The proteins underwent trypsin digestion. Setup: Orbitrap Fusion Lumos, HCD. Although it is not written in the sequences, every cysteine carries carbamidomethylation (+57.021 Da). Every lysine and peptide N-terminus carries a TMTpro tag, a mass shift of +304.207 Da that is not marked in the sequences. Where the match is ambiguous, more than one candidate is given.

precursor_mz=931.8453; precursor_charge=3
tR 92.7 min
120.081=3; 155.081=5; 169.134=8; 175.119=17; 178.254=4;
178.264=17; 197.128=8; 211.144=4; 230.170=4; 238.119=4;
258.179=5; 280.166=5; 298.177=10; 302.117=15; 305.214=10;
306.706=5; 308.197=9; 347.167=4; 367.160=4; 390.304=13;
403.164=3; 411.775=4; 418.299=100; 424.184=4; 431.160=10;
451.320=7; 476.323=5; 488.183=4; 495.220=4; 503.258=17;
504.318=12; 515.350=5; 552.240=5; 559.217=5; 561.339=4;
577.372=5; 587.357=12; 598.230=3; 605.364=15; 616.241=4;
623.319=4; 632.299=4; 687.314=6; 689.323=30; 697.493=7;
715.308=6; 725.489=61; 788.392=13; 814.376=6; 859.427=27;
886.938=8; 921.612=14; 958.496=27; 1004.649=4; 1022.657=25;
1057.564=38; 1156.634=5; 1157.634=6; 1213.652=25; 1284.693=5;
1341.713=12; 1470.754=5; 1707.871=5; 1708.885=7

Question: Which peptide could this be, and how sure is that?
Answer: LPPLPVTPGM[+15.9949]EGAGVVVAVGEGVGDR - 99%

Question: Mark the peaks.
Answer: [(155.081, "internal-PG"), (169.134, "internal-PV-28"), (175.119, "y1"), (197.128, "internal-PV"), (211.144, "internal-PL"), (280.166, "internal-PVT-18"), (298.177, "internal-PVT"), (302.117, "internal-PGM[+15.9949]"), (305.214, "whole tag"), (308.197, "internal-PPL"), (347.167, "y3"), (390.304, "a1"), (403.164, "internal-TPGM[+15.9949]"), (418.299, "b1"), (431.160, "internal-PGM[+15.9949]E"), (488.183, "internal-PGM[+15.9949]EG"), (503.258, "y5"), (504.318, "internal-PPLPV"), (515.350, "b2"), (559.217, "internal-PGM[+15.9949]EGA"), (605.364, "internal-PPLPVT"), (632.299, "y6"), (689.323, "y7"), (697.493, "a4"), (725.489, "b4"), (788.392, "y8"), (859.427, "y9"), (921.612, "b6"), (958.496, "y10"), (1004.649, "b7-18"), (1022.657, "b7"), (1057.564, "y11"), (1156.634, "y12"), (1157.634, "y12 13C"), (1213.652, "y13"), (1284.693, "y14"), (1341.713, "y15"), (1470.754, "y16"), (1707.871, "y19-64"), (1708.885, "y19-64 13C")]